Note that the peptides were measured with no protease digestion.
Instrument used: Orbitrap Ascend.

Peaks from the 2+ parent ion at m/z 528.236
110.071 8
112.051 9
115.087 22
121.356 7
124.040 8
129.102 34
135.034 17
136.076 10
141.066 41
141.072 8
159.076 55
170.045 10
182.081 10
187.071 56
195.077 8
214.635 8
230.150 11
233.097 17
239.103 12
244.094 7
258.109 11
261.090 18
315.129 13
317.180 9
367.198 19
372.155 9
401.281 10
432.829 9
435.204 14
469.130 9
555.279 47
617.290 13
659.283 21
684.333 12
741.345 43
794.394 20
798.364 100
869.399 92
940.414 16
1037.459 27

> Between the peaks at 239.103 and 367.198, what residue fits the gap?
A residue mass of 128.095, that of lysine (K), matches the observed gap of 128.095.

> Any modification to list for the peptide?
No reportable modification.

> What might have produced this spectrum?
GEAGGESTKGY (0.99)

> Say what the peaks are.
798.364  y8
869.399  y9
187.071  b2
159.076  a2
555.279  y5
741.345  y7
367.198  y3
435.204  y9++
315.129  b4
239.103  y2
230.150  internal TK
258.109  b3
182.081  y1
136.076  immonium Y
317.180  internal STK
372.155  b5
244.094  internal GGE